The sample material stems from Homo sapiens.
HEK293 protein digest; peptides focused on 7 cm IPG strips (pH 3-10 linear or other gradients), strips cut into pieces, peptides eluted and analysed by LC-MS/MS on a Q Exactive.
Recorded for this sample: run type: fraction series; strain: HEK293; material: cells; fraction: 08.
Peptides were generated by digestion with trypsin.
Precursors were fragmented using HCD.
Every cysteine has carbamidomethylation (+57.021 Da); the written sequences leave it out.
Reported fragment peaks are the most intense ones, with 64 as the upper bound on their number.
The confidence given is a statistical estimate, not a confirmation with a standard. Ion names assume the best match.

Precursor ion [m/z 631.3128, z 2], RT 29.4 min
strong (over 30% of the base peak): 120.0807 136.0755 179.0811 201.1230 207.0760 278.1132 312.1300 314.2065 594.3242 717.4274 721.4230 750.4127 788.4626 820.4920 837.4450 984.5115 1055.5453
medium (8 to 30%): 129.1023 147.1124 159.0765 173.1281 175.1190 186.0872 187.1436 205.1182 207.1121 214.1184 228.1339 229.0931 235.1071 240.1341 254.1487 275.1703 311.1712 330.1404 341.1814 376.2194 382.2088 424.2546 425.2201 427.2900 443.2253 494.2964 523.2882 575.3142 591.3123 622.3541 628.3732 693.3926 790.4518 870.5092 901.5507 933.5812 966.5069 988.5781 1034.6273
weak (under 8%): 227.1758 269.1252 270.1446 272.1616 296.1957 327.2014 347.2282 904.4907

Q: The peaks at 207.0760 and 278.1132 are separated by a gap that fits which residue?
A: A residue mass of 71.0371, that of alanine (A), matches the observed gap of 71.0372.

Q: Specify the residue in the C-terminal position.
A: K, lysine.

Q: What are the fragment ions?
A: y1 (147.1124) | y3 (275.1703) | y4 (376.2194) | y5 (523.2882) | y6 (594.3242) | y7 (693.3926) | y8 (750.4127) | y9 (837.4450) | y10 (984.5115) | y11 (1055.5453) | b1 (207.0760) | b2 (278.1132) | y1-H2O (129.1023) | y2-NH3 (201.1230) | y10-H2O (966.5069) | a1 (179.0811) | internal-TG (159.0765) | internal-FS-CO (207.1121) | internal-GVA (228.1339) | internal-FS (235.1071) | imm F (120.0807) | imm Y (136.0755)

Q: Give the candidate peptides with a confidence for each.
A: (carb)-YAFSGVAFTGAK (secure, 99%)

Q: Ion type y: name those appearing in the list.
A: y1, y3, y4, y5, y6, y7, y8, y9, y10 and y11.

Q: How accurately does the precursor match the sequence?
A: The error is -2.2 ppm relative to the theoretical m/z of 631.3142.